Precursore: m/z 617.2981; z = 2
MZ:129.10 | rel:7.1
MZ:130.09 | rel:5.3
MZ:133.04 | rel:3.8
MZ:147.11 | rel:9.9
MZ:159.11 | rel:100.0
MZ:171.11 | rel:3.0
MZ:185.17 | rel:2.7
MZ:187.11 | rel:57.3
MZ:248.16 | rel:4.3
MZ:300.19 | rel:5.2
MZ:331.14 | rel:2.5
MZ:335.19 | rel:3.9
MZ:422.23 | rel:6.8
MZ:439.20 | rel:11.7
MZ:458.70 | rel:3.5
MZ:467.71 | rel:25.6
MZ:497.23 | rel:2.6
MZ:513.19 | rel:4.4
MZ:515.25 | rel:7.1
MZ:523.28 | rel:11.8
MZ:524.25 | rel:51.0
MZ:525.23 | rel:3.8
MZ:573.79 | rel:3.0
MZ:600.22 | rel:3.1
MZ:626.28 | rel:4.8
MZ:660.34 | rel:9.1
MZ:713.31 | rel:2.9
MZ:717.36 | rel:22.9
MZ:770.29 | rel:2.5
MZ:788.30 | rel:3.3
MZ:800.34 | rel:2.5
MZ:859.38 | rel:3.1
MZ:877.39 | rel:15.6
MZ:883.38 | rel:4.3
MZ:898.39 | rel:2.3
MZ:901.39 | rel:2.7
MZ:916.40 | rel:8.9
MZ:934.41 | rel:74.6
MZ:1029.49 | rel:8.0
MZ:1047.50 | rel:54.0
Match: SVLGC[+57.0215]GHTSSTK, 0.99
Modified residues: carbamidomethylation on C5 | Elemental formula: C49H84N16O19S | Neutral mass: 1232.582 Da | Cleavage: one end was not made by the enzyme | Stretches of unproven order: none
Peak assignments: y1 = 147.11, y2 = 248.16, y3 = 335.19, y4 = 422.23, y5 = 523.28, y6 = 660.34, y7 = 717.36, y8 = 877.39, y8++ = 439.20, y9 = 934.41, y9++ = 467.71, y10 = 1047.50, y10++ = 524.25, y11++ = 573.79, b2 = 187.11, b3 = 300.19, y1-H2O = 129.10, y1-NH3 = 130.09, y8-H2O = 859.38, y9-H2O = 916.40, y9-H2O++ = 458.70, y10-H2O = 1029.49, y10-H2O++ = 515.25, a2 = 159.11, LG internal = 171.11, LGC[+57.0215] internal = 331.14, Imm-C(cam) = 133.04

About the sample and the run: Protein cleavage by trypsin. These are HCD spectra acquired on Orbitrap Exploris 480.